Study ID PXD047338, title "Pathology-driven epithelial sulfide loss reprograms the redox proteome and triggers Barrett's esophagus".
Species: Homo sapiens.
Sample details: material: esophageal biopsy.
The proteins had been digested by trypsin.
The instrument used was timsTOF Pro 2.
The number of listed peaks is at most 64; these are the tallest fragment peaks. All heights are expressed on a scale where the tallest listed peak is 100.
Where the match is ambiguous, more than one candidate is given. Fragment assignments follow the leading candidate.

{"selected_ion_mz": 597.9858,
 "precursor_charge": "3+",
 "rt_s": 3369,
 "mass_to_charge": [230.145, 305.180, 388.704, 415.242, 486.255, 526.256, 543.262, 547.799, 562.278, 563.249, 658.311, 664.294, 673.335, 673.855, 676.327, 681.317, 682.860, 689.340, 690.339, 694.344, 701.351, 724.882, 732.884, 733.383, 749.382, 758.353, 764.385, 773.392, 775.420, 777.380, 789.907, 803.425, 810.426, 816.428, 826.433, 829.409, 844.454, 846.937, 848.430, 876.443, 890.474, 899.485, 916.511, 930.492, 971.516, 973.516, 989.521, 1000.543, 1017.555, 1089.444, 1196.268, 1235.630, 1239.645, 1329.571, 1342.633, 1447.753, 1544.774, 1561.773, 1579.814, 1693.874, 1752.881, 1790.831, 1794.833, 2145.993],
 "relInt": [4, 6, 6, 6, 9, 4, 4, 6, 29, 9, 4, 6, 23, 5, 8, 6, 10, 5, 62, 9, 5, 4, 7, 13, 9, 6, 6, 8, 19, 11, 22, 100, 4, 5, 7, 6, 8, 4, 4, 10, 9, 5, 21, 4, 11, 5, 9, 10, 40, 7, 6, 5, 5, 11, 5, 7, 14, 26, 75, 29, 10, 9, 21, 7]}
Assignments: 305.180 = y3 +GTK; 562.278 = y5 +EQ; 690.339 = y6 +Q; 803.425 = y7 +L; 916.511 = y8 +L; 1017.555 = y9 +T; 1235.630 = y10 +W[Dioxidation]; 732.884 = y12 2+ +TK; 1579.814 = y13 +D; 846.937 = y14 2+ +L; 876.443 = b7; 989.521 = b8 +L; 1544.774 = b13; 899.485 = y8-NH3; 1000.543 = y9-NH3; 673.855 = y11-NH3 2+; 1447.753 = y12-NH3; 1561.773 = y13-H2O; 971.516 = b8-H2O; 486.255 = b8-H2O 2+; 764.385 = b13-NH3 2+
Leading candidate: VLDTKW[Dioxidation]TLLQEQGTK
Confidence in the match: 90%
Other possibilities: none
Modified residues: dioxidation on W6
Molecular formula: C79H130N20O27
Monoisotopic mass: 1790.9414 Da
Bond coverage: 11 of 14
Residues the ladder does not order: T4-K5, E11-Q12, T14-K15